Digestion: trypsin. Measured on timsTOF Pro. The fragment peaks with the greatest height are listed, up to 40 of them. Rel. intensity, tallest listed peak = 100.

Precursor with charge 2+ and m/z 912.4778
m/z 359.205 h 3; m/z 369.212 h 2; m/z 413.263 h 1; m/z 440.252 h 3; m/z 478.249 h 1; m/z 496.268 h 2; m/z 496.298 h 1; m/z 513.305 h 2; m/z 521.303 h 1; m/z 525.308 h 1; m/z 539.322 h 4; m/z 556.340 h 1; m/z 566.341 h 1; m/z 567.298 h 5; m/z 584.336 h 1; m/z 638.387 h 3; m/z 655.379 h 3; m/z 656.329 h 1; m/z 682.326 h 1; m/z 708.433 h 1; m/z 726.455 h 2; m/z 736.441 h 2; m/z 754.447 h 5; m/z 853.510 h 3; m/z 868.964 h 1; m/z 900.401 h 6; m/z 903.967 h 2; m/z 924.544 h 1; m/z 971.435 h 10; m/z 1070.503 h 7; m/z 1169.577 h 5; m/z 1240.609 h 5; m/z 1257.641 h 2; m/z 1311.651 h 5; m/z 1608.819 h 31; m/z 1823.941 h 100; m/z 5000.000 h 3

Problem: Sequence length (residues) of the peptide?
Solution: Number of residues: 18.

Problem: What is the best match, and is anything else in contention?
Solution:
1. SKPSIAAVVASMDAHPSR, confident

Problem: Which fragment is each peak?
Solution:
prec	1823.941
y16	1608.819
y9	971.435
y10	1070.503
y8	900.401
y5	567.298
b8	754.447
y11	1169.577
y12	1240.609
y13	1311.651
PSIAAV internal	539.322
PSIAA internal	440.252
b9	853.510
b7	655.379
y3	359.205
b5	513.305
PSIA internal	369.212
b13	1257.641
a8	726.455
y4	496.268
b8-H2O	736.441
prec-NH3(2+)	903.967
b6	584.336
y6	682.326
y13(2+)	656.329
y17(2+)	868.964
b10	924.544
y4-H2O	478.249

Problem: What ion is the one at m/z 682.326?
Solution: m/z 682.326 is labelled y6, which refers to the last 6 residues (DAHPSR), charge 1+.

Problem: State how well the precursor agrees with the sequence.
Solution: m/z (calc) = 912.4753; error = +2.8 ppm.

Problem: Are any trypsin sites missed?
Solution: No missed sites.

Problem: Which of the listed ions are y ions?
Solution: y3, y4, y5, y6, y8, y9, y10, y11, y12, y13, y16 and y17.